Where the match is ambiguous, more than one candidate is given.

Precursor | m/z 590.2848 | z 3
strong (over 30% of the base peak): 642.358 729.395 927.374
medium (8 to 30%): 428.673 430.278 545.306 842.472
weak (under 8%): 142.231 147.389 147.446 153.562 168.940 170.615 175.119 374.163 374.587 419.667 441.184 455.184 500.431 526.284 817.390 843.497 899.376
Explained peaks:
175.119 y1
419.667 b7-H2O^2
428.673 b7^2
430.278 y4
455.184 b8-H2O^2
545.306 y5
642.358 y6
729.395 y7
842.472 y8
899.376 a8
927.374 b8
Ranking:
1) AHREDC(+57.02)SALSPDAIAR (prob. 0.90)
Mods: carbamidomethylation on C6
Calculated monoisotopic mass: 1767.8322 Da
Share of listed intensity explained: 83%
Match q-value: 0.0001
Source protein: [histone H3]-trimethyl-L-lysine(4) demethylase (LOC113495873, A0A7E5VQQ5)
Protein positions: 886-901
Taxon: Trichoplusia ni
Observed mass: 1767.833 Da

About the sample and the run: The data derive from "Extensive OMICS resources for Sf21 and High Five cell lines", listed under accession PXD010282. The study's record names Spodoptera frugiperda and Trichoplusia ni. Sample conditions: strain: High Five; material: cells; extract: tryptic peptides, high pH reversed-phase prefractionated; method: MaxQuant Andromeda peak list, HCD FTMS. The peptides result from digestion with trypsin. Multiply charged fragments may be listed at their singly charged m/z, since the data were charge-deconvoluted.